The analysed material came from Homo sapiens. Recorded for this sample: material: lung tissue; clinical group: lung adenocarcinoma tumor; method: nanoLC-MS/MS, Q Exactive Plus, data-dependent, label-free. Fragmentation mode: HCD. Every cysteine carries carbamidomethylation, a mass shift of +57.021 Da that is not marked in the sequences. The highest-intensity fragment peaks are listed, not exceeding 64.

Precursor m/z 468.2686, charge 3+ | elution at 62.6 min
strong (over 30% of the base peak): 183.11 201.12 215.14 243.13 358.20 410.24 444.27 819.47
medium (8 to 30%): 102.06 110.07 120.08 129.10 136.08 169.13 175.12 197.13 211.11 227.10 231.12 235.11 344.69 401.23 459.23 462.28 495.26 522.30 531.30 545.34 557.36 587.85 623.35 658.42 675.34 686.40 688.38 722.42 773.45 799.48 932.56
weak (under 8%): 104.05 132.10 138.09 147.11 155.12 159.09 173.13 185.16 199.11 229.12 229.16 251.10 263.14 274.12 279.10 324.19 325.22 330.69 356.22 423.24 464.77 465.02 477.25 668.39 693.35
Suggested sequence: EVIELPVKHPEL (0.99)
PTMs: none | Elemental formula: C65H107N15O19 | Calculated mass: 1401.7868 Da | Precursor mass error: -2.0 ppm | Bonds covered: 9 of 11 | Protein's organism: Homo sapiens | Measured neutral mass: 1401.784 Da | Residues whose order the peaks leave open: E1-V2, P10-E11
Fragment annotation: y1 (132.10), y3 (358.20), y4 (495.26), y5 (623.35), y6 (722.42), y7 (819.47), y7²⁺ (410.24), y8 (932.56), y9²⁺ (531.30), y10²⁺ (587.85), b2 (229.12), y2-H2O (243.13), y4-H2O (477.25), y7-H2O²⁺ (401.23), y9-H2O²⁺ (522.30), b2-H2O (211.11), b3-H2O (324.19), a1 (102.06), a2 (201.12), internal PV-CO (169.13), internal PV (197.13), internal PE-CO (199.11), internal PE (227.10), internal PVK (325.22), internal IEL (356.22), internal PVKH (462.28), internal PVKHPE (688.38), imm H (110.07)